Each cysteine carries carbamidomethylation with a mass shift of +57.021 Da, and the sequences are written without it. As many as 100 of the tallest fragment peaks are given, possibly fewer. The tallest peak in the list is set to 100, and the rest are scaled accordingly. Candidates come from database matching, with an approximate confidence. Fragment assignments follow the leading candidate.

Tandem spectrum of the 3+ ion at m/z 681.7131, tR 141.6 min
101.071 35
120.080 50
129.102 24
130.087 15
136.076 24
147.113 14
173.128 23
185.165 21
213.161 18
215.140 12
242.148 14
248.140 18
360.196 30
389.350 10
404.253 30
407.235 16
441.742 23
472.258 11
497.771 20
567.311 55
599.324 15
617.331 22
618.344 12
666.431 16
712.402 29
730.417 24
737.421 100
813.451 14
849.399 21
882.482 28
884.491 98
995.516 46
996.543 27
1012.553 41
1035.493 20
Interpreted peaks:
y1 +K	147.11
y4 +GSL	404.25
y5 +Y	567.31
y7 +GI	737.42
y8 +F	884.49
y9 +Q	1012.55
b2 +LV	213.16
b3 +M(+15.99)	360.20
b6 +VGT	617.33
b7 +L	730.42
y1-H2O	129.10
y1-NH3	130.09
y9-NH3	995.52
y9-H2O 2+	497.77
b6-H2O	599.32
b7-H2O	712.40
b8-H2O	813.45
a2	185.17
int. TL	215.14
int. LQ	242.15
imm(Q)	101.07
imm(F)	120.08
imm(Y)	136.08
Plausible peptides:
1. LVM(+15.99)VGTLTSLQFGIYGSLK [0.99]
Elemental formula: C94H155N21O27S
Explained intensity: 77%
Backbone bonds with an ion: 10 of 18
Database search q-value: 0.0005
From protein: Mitochondrial phosphate carrier protein (MIR1, P23641)
Organism: Saccharomyces cerevisiae
Stretches of unproven order: L1-V2, V4-T6, T8-L10, G13-I14, G16-L18

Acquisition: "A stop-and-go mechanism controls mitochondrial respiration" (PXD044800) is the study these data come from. Sample source (organism): Saccharomyces cerevisiae. The sample: material: mitochondria. Proteolysis: trypsin. Measurements were performed with Orbitrap Exploris 480 as the instrument.